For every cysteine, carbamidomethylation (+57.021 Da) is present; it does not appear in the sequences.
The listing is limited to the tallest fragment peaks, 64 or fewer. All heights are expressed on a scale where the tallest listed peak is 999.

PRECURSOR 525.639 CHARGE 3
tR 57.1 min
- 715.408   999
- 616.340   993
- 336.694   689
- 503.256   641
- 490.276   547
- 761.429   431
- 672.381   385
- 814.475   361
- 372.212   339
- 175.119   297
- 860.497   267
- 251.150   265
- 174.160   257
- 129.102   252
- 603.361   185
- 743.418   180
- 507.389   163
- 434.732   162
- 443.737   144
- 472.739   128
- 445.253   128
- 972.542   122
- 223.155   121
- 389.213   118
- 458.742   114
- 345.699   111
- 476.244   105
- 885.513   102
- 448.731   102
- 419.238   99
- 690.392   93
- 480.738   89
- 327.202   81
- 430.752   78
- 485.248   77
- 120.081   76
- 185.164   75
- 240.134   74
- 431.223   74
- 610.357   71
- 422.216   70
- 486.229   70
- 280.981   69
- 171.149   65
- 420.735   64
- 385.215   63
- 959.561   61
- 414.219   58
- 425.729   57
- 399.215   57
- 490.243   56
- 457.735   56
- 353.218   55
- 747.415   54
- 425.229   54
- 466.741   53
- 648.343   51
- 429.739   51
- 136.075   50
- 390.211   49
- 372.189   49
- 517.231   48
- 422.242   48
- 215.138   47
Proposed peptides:
#1 HLPAAISAVVINVDR	99%
PTMs: none
Formula: C70H119N21O20
Calculated monoisotopic mass: 1573.8940 Da
Explained intensity: 72%
Bonds covered: 11 of 14
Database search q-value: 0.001
Ions assigned: 175.119: y1+ | 389.213: y3+ | 503.256: y4+ | 616.340: y5+ | 715.408: y6+ | 814.475: y7+ | 885.513: y8+ | 972.542: y9+ | 251.150: b2+ | 419.238: b4+ | 490.276: b5+ | 603.361: b6+ | 690.392: b7+ | 345.699: b7++ | 761.429: b8+ | 860.497: b9+ | 430.752: b9++ | 959.561: b10+ | 372.189: y3-NH3+ | 485.248: y4-H2O+ | 486.229: y4-NH3+ | 672.381: b7-H2O+ | 336.694: b7-H2O++ | 743.418: b8-H2O+ | 372.212: b8-H2O++ | 223.155: a2+ | 240.134: int(PAA) | 327.202: int(VIN) | 353.218: int(LPAA)

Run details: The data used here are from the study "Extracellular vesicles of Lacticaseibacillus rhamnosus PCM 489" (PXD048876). Conditions of this sample: organism: Lacticaseibacillus rhamnosus; strain: PCM 489; material: extracellular vesicles; medium: MRS agar. Digested with trypsin. The peptides were measured on Q Exactive HF.